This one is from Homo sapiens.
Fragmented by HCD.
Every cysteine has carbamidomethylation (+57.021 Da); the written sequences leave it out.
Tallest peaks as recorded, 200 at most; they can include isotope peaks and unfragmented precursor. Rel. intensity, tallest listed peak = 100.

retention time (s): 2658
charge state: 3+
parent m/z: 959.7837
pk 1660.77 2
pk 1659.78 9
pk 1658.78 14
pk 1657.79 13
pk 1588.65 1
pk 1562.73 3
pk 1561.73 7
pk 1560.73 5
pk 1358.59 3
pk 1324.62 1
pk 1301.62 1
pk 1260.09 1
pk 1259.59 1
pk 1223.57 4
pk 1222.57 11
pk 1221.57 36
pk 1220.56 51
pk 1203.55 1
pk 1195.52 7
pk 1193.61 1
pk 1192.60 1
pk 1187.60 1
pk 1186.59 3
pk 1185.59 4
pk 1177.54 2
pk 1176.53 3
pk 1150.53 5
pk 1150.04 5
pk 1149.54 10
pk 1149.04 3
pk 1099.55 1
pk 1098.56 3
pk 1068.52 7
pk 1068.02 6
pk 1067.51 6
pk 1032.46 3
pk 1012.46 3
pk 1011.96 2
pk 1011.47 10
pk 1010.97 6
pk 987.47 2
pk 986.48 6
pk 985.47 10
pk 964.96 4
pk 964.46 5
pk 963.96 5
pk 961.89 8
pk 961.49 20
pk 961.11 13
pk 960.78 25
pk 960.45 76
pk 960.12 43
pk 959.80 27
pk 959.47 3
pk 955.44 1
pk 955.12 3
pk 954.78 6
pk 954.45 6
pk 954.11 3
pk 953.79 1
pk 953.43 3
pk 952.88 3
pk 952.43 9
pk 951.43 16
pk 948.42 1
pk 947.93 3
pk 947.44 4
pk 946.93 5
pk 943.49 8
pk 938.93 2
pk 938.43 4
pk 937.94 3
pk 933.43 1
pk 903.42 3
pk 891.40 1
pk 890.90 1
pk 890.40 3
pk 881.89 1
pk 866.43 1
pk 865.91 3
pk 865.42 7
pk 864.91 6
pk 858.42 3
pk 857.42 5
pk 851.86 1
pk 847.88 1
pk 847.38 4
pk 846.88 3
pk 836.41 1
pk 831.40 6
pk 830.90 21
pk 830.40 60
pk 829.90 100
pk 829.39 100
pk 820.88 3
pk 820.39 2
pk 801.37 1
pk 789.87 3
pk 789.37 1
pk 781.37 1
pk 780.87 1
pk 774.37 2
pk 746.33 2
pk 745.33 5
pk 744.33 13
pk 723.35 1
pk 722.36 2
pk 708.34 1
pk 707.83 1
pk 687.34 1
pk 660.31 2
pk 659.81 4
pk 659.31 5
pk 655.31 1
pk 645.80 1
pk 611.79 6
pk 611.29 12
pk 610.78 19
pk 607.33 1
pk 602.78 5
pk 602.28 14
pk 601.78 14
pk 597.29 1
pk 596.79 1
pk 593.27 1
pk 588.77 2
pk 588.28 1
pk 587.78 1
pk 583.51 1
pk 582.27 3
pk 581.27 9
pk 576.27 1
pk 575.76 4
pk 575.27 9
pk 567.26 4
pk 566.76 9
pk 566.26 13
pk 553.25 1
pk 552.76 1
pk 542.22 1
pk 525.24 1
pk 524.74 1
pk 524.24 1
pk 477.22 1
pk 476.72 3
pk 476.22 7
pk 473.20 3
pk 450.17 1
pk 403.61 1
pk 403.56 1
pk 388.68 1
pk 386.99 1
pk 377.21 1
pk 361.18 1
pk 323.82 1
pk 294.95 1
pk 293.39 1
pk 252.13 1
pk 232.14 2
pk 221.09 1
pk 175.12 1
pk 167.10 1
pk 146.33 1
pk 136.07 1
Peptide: RLHEADNDPTAPPYDSIQIYGYEGR (99%)
Mods: none; Molecular formula: C126H185N35O43; Monoisotopic mass: 2876.3365 Da; Mass error: -2.5 ppm; Backbone bonds with an ion: 18 of 24; Species: Homo sapiens; Observed mass: 2876.329 Da; Order not fixed by the main ion series: R1-A5, P13-Y14, G21-Y22
Annotated peaks:
mz,ion
829.90,y14++ isotope
829.39,y14++
830.40,y14++ 2nd isotope
1220.56,b11
1221.57,b11 isotope
830.90,y14++ 3rd isotope
610.78,b11++
951.43,b8
601.78,b11-H2O++
602.28,b11-H2O++ isotope
1658.78,y14 isotope
1657.79,y14
744.33,y6
566.26,b10-H2O++
611.29,b11++ isotope
1222.57,b11 2nd isotope
985.47,y8
1011.47,b18++ isotope
952.43,b8 isotope
1659.78,y14 2nd isotope
566.76,b10-H2O++ isotope
581.27,y5
575.27,b10++
476.22,b8++
1068.52,b19++ 2nd isotope
865.42,y15++ isotope
1561.73,y13 isotope
1067.51,b19++
864.91,y15++
1068.02,b19++ isotope
986.48,y8 isotope
954.45,parent-NH3+++ isotope
954.78,parent-NH3+++ 2nd isotope
1010.97,b18++
611.79,b11++ 2nd isotope
964.46,y17++ isotope
946.93,b17++
745.33,y6 isotope
602.78,b11-H2O++ 2nd isotope
857.42,y7
1560.73,y13
963.96,y17++
659.31,b12++
938.43,b17-NH3++
847.38,b15++ isotope
659.81,b12++ isotope
575.76,b10++ isotope
567.26,b10-H2O++ 2nd isotope
1223.57,b11 3rd isotope
1185.59,y10
947.44,b17++ isotope
964.96,y17++ 2nd isotope
954.11,parent-NH3+++
473.20,int PPYD
820.88,y14-NH3++
865.91,y15++ 2nd isotope
937.94,b17-H2O++
955.12,parent-NH3+++ 3rd isotope
582.27,y5 isotope
846.88,b15++
858.42,y7 isotope
890.40,b16++
476.72,b8++ isotope
1098.56,y9
1149.04,b20++
1562.73,y13 2nd isotope
1186.59,y10 isotope
660.31,b12++ 2nd isotope
820.39,y14-H2O++
938.93,b17-NH3++ isotope
722.36,b6
746.33,y6 2nd isotope
232.14,y2
987.47,y8 2nd isotope
524.74,b9++
781.37,y13++ isotope
477.22,b8++ 2nd isotope
881.89,b16-NH3++
525.24,b9++ isotope
789.37,b14++
361.18,y3
1099.55,y9 isotope
1187.60,y10 2nd isotope
890.90,b16++ isotope
780.87,y13++
891.40,b16++ 2nd isotope
836.41,b7
175.12,y1
847.88,b15++ 2nd isotope
607.33,b5
221.09,int YG
136.07,imm(Y)